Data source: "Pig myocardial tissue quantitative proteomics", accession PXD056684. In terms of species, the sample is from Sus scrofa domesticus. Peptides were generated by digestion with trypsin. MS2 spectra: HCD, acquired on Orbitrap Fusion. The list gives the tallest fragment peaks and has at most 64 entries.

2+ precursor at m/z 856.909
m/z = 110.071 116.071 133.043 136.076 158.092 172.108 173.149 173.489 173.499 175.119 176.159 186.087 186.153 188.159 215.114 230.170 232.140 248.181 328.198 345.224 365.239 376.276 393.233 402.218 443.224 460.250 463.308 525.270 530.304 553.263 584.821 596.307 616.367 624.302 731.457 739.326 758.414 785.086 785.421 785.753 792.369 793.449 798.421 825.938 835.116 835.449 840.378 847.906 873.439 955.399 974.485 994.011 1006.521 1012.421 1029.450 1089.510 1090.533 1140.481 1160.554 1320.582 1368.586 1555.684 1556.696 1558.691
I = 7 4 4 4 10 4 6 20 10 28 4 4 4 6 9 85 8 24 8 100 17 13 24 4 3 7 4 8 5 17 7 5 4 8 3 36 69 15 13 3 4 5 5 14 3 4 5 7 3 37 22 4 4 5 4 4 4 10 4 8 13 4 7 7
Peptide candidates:
  (+229.16)-YC(+57.02)ADTDGQLDLGR, 99%
Chemical formula: C68[13C]4H114N19[15N]O26S
Share of listed intensity explained: 71%
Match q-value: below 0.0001
Source protein: ACOT2 thioesterase (A0A8D0Z4Y6)
Annotated peaks:
133.043 → imm C(cam)
136.076 → imm Y
158.092 → y(1)-NH3
175.119 → y(1)
186.087 → int(GQ)
215.114 → y(2)-NH3
230.170 → intact tag
232.140 → y(2)
328.198 → y(3)-NH3
345.224 → y(3)
365.239 → a(1)
393.233 → b(1)
443.224 → y(4)-NH3
460.250 → y(4)
525.270 → a(2)
553.263 → b(2)
596.307 → a(3)
624.302 → b(3)
739.326 → b(4)
758.414 → y(7)
840.378 → b(5)
847.906 → precursor-H2O^2
873.439 → y(8)
955.399 → b(6)
974.485 → y(9)
1012.421 → b(7)
1089.510 → y(10)
1140.481 → b(8)
1160.554 → y(11)
1320.582 → y(12)
1368.586 → b(10)